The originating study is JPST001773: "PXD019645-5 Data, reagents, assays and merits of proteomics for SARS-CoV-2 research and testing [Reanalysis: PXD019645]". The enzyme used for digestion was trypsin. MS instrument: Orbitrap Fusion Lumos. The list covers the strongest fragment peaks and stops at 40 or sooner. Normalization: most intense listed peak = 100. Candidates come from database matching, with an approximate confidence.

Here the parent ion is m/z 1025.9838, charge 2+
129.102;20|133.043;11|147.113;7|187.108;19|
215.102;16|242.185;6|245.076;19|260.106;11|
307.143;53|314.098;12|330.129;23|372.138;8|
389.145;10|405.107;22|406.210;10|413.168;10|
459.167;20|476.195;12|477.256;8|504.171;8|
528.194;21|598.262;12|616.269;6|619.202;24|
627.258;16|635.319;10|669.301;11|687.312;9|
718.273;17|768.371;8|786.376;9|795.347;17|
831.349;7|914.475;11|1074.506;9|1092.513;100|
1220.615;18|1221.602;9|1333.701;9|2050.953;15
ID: DVDEC(cam)VLKPSIC(cam)GTAVC(cam)K
Certainty: very strong
Also possible: n/a
Modified residues: carbamidomethylation on C5, carbamidomethylation on C12 and carbamidomethylation on C17
Monoisotopic mass: 2049.9533 Da
Precursor mass error: -0.1 ppm
Peak identities: 1092.513 (y(10)+), 307.143 (y(2)+), 619.202 (b(5)+), 330.129 (b(3)+), 405.107 (DEC(cam) internal), 459.167 (b(4)+), 129.102 (y(1)-H2O+), 187.108 (a(2)+), 245.076 (DE internal), 1220.615 (y(11)+), 795.347 (y(7)+), 718.273 (b(6)+), 215.102 (b(2)+), 2050.953 (precursor+), 260.106 (C(cam)V internal), 133.043 (imm. C(cam)), 635.319 (y(6)+), 406.210 (y(3)+), 389.145 (EC(cam)V internal), 1074.506 (y(10)-H2O+), 1333.701 (y(12)+), 477.256 (y(4)+), 147.113 (y(1)+), 831.349 (b(7)+), 242.185 (LK internal)